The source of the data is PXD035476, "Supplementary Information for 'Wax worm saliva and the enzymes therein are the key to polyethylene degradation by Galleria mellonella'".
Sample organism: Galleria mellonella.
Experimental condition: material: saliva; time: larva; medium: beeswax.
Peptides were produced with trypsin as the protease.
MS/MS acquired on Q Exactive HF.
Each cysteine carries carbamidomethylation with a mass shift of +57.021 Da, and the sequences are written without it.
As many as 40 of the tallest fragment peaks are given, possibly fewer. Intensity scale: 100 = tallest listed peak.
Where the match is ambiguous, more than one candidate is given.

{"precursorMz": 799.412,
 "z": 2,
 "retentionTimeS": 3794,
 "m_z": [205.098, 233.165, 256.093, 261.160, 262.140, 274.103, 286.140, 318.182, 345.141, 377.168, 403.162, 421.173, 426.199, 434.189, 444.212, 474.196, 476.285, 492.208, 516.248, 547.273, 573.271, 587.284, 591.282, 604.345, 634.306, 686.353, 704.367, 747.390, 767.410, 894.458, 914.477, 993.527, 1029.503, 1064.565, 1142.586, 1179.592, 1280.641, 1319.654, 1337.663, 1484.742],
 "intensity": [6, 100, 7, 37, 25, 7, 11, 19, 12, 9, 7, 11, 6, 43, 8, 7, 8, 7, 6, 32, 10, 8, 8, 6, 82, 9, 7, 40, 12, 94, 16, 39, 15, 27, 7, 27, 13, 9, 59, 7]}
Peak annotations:
y2 +DK: 262.140
y3 +D: 377.168
y4 +G: 434.189
y5 +L: 547.273
y6 +S: 634.306
y7 +L: 747.390
y8 +F: 894.458
y9 +V: 993.527
y10 +A: 1064.565
y11 +D: 1179.592
y12 +T: 1280.641
y13 +G: 1337.663
y14 +F: 1484.742
b2 +LF: 261.160
b3 +G: 318.182
b7: 704.367
y13-H2O: 1319.654
b5-H2O: 516.248
b6-H2O: 587.284
b7-H2O: 686.353
a2: 233.165
FG internal: 205.098
GTD-H2O internal: 256.093
GTD internal: 274.103
DAV internal: 286.140
GTDA internal: 345.141
FGTD internal: 421.173
Candidate: LFGTDAVFLSLGDDK
Probability: 99%
PTMs: none; Intensity explained: 86%; Backbone bonds with an ion: 13 of 14; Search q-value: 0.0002; Protein: Apolipophorin isoform X1 (LOC113521068, A0A6J1X726); Observed mass: 1596.809 Da; Residues the ladder does not order: D14-K15